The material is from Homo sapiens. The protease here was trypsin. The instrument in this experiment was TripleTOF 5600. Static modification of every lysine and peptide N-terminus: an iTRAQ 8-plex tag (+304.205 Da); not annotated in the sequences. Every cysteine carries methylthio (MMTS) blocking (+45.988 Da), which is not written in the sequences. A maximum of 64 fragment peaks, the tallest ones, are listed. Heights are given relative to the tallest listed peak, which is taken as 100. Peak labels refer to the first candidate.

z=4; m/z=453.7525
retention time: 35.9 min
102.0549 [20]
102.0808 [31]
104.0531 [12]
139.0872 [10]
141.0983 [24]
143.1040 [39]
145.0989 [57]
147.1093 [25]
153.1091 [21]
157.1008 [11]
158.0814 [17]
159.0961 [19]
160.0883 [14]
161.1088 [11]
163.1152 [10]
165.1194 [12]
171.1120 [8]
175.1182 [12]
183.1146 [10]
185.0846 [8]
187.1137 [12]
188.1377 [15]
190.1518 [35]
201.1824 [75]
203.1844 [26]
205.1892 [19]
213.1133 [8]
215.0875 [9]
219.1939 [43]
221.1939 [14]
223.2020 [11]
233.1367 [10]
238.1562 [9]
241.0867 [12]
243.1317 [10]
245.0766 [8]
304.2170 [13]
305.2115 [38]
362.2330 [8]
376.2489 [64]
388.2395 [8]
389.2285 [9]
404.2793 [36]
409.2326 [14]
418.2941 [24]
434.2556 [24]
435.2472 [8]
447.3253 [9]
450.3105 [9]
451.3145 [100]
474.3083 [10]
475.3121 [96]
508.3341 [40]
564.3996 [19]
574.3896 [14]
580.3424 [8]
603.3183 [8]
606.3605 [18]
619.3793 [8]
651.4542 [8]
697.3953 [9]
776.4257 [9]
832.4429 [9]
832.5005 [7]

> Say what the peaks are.
451.31 is y1 +K; 508.33 is y2 +G; 404.28 is b1 +V; 475.31 is b2 +A; 574.39 is b3 +V; 619.38 is y3-H2O; 447.33 is a2; 102.05 is immonium E; 305.21 is intact tag

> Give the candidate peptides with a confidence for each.
VAVEEVDEEGK, 98%